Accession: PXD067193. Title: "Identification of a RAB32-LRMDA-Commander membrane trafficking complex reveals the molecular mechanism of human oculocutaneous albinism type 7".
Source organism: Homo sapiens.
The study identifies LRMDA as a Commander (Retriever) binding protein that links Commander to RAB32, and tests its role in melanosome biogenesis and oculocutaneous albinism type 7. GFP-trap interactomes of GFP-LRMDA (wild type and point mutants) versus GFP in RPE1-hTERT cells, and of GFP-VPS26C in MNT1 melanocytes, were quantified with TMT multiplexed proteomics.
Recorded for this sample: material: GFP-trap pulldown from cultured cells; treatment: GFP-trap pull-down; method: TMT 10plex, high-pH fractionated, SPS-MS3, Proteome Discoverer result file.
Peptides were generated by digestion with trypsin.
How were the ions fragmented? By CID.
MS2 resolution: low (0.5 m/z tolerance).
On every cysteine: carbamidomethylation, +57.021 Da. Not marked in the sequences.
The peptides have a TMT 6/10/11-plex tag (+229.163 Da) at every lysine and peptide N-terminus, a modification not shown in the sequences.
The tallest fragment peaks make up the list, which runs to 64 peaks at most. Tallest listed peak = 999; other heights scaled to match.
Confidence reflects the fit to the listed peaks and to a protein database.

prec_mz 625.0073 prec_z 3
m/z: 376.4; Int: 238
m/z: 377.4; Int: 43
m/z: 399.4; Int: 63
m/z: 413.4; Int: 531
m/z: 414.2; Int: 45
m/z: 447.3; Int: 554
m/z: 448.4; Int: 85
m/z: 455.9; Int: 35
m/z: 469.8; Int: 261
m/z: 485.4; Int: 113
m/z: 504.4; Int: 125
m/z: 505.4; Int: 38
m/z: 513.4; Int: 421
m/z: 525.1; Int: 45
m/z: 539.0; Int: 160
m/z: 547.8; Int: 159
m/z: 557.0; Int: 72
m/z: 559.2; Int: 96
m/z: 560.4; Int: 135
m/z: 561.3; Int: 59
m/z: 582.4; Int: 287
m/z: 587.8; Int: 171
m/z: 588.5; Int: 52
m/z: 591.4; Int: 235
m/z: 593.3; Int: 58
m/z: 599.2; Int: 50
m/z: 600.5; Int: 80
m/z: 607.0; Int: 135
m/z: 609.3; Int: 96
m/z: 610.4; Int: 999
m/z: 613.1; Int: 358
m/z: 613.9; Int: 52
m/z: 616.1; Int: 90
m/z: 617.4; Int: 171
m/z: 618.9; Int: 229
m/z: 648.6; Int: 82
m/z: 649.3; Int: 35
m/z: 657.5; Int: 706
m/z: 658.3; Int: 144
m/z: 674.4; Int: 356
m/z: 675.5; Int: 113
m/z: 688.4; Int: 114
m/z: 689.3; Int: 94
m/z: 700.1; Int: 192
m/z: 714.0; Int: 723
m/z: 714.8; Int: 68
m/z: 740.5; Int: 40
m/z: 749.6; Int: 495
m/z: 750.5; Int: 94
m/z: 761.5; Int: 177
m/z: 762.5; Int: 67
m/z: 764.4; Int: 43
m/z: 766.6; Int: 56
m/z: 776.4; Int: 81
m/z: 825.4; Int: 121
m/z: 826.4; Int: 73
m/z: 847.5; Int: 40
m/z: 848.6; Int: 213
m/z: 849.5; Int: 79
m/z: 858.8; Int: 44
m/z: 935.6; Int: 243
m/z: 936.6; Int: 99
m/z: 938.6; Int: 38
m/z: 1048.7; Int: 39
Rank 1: AEEEHLSSSGGLAK
Estimated confidence: 99%
Modified residues: only the fixed ones; Elemental formula: C74[13C]8H135N19[15N]2O28; Bonds covered: 11 of 13; From protein: Rho GTPase-activating protein 29 (ARHGAP29, Q52LW3); Residues whose order the peaks leave open: A1-E3
Labelled peaks:
m/z: 376.4; Int: 238 [y1]
m/z: 377.4; Int: 43 [y1 iso1]
m/z: 399.4; Int: 63 [?]
m/z: 413.4; Int: 531 [b5^2]
m/z: 414.2; Int: 45 [?]
m/z: 447.3; Int: 554 [y2]
m/z: 448.4; Int: 85 [y2 iso1]
m/z: 455.9; Int: 35 [?]
m/z: 469.8; Int: 261 [b6^2]
m/z: 485.4; Int: 113 [?]
m/z: 504.4; Int: 125 [b7-H2O^2]
m/z: 505.4; Int: 38 [?]
m/z: 513.4; Int: 421 [b7^2]
m/z: 525.1; Int: 45 [?]
m/z: 539.0; Int: 160 [?]
m/z: 547.8; Int: 159 [b8-H2O^2]
m/z: 557.0; Int: 72 [b8^2]
m/z: 559.2; Int: 96 [b3]
m/z: 560.4; Int: 135 [y3]
m/z: 561.3; Int: 59 [y3 iso1]
m/z: 582.4; Int: 287 [?]
m/z: 587.8; Int: 171 [?]
m/z: 588.5; Int: 52 [?]
m/z: 591.4; Int: 235 [b9-H2O^2]
m/z: 593.3; Int: 58 [y10^2]
m/z: 599.2; Int: 50 [?]
m/z: 600.5; Int: 80 [b9^2]
m/z: 607.0; Int: 135 [?]
m/z: 609.3; Int: 96 [?]
m/z: 610.4; Int: 999 [?]
m/z: 613.1; Int: 358 [?]
m/z: 613.9; Int: 52 [?]
m/z: 616.1; Int: 90 [?]
m/z: 617.4; Int: 171 [y4]
m/z: 618.9; Int: 229 [?]
m/z: 648.6; Int: 82 [?]
m/z: 649.3; Int: 35 [?]
m/z: 657.5; Int: 706 [b11^2]
m/z: 658.3; Int: 144 [?]
m/z: 674.4; Int: 356 [y5]
m/z: 675.5; Int: 113 [y5 iso1]
m/z: 688.4; Int: 114 [b4]
m/z: 689.3; Int: 94 [?]
m/z: 700.1; Int: 192 [?]
m/z: 714.0; Int: 723 [b12^2]
m/z: 714.8; Int: 68 [?]
m/z: 740.5; Int: 40 [b13-H2O^2]
m/z: 749.6; Int: 495 [b13^2]
m/z: 750.5; Int: 94 [?]
m/z: 761.5; Int: 177 [y6]
m/z: 762.5; Int: 67 [y6 iso1]
m/z: 764.4; Int: 43 [?]
m/z: 766.6; Int: 56 [?]
m/z: 776.4; Int: 81 [?]
m/z: 825.4; Int: 121 [b5]
m/z: 826.4; Int: 73 [b5 iso1]
m/z: 847.5; Int: 40 [?]
m/z: 848.6; Int: 213 [y7]
m/z: 849.5; Int: 79 [y7 iso1]
m/z: 858.8; Int: 44 [?]
m/z: 935.6; Int: 243 [y8]
m/z: 936.6; Int: 99 [y8 iso1]
m/z: 938.6; Int: 38 [b6]
m/z: 1048.7; Int: 39 [y9]